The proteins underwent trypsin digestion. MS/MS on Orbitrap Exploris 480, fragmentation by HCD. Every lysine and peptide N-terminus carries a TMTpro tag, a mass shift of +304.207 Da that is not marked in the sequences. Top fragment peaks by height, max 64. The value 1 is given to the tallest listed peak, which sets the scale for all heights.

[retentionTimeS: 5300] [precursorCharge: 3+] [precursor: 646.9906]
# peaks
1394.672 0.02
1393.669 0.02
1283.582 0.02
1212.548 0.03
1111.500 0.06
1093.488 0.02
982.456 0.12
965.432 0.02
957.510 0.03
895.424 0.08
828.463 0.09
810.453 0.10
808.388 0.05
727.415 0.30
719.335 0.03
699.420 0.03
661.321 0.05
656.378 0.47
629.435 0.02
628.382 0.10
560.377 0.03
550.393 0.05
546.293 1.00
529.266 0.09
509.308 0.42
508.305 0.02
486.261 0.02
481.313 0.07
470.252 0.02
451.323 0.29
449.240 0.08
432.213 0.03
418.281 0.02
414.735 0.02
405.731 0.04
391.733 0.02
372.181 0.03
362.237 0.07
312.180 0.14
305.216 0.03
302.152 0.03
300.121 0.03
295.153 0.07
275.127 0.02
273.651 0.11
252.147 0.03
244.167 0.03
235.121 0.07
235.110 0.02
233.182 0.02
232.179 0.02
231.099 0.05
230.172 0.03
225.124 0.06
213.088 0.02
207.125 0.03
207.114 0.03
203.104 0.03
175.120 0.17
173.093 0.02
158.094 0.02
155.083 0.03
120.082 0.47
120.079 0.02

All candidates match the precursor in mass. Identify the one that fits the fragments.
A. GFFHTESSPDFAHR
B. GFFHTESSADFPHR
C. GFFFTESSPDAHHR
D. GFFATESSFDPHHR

The peptide is GFFATESSFDPHHR (D).

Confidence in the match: very high
Peak identities:
* 175.120 = y1
* 312.180 = y2
* 449.240 = y3
* 225.124 = y3(2+)
* 546.293 = y4
* 273.651 = y4(2+)
* 661.321 = y5
* 808.388 = y6
* 895.424 = y7
* 982.456 = y8
* 1111.500 = y9
* 1212.548 = y10
* 1283.582 = y11
* 362.237 = b1
* 509.308 = b2
* 656.378 = b3
* 727.415 = b4
* 828.463 = b5
* 957.510 = b6
* 1393.669 = b10
* 158.094 = y1-NH3
* 295.153 = y2-NH3
* 432.213 = y3-NH3
* 529.266 = y4-NH3
* 965.432 = y8-NH3
* 1093.488 = y9-H2O
* 810.453 = b5-H2O
* 481.313 = a2
* 628.382 = a3
* 699.420 = a4
* 155.083 = internal-AT-H2O
* 173.093 = internal-AT
* 203.104 = internal-TE-CO
* 207.114 = internal-SF-CO
* 207.125 = internal-PH-CO
* 213.088 = internal-DP
* 231.099 = internal-TE
* 235.110 = internal-SF
* 235.121 = internal-PH
* 275.127 = internal-HH
* 372.181 = internal-PHH
* 120.082 = immonium F
* 305.216 = intact tag
* 1394.672 = b10 iso1